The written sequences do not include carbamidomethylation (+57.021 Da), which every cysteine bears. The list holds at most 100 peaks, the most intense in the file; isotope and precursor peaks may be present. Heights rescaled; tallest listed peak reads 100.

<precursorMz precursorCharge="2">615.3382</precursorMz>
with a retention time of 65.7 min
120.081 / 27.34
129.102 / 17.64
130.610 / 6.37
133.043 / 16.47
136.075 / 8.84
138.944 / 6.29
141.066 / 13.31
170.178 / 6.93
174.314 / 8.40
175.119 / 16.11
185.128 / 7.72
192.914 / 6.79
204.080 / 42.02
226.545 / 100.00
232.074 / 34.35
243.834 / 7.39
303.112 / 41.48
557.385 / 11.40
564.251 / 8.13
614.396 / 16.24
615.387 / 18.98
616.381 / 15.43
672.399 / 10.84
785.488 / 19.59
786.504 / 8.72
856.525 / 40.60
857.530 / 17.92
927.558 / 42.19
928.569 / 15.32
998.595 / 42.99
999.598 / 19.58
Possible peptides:
1. CAAAALDVLAVR (prob. 99%)
Modifications: only the fixed ones; Formula: C52H92N16O16S; Mass error: +1.7 ppm; Explained intensity: 58%; Bond coverage: 7 of 11; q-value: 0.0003; Observed mass: 1228.662 Da; Residues the ladder does not order: C1-A2, V8-V11
Ion assignments: 998.595 is y10, 927.558 is y9, 204.080 is a2, 303.112 is b3, 856.525 is y8, 232.074 is b2, 785.488 is y7, 999.598 is y10+i, 857.530 is y8+i, 133.043 is a1, 175.119 is y1, 928.569 is y9+i, 557.385 is y5, 672.399 is y6, 185.128 is int AL

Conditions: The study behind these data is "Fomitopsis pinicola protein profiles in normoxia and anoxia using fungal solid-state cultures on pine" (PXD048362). The sample was obtained from Fomitopsis pinicola. Protease for the digest: trypsin. Instrument of acquisition: Orbitrap Exploris 480.